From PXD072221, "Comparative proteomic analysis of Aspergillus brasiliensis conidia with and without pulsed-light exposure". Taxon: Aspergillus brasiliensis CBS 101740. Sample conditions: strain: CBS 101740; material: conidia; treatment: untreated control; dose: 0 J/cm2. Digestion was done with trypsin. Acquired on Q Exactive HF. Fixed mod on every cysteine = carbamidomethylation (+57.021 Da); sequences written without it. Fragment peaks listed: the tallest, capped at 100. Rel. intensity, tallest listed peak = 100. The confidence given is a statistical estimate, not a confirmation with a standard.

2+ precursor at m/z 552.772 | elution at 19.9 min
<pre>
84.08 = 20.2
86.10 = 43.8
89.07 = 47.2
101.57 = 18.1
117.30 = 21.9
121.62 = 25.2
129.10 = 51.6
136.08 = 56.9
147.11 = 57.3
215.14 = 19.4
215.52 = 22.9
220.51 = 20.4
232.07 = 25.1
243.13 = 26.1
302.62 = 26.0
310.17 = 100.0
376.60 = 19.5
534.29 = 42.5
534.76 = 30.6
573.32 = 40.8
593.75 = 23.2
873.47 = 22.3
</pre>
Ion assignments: 147.11 is y1, 573.32 is y5, 873.47 is y8, 232.07 is b2, 129.10 is y1-H2O, 84.08 is imm. K-NH3, 86.10 is imm. L/I
Best candidate: ACSVNPIDTK
Est. probability: 0.90
Calculated mass: 1103.5281 Da
Bonds covered: 3 of 9
From protein: Enoyl reductase (ER) domain-containing protein (ASPBRDRAFT_131142, A0A1L9UDJ8)
Residues: 37-46
Organism: Aspergillus brasiliensis
Order not fixed by the main ion series: A1-C2, S3-N5, P6-T9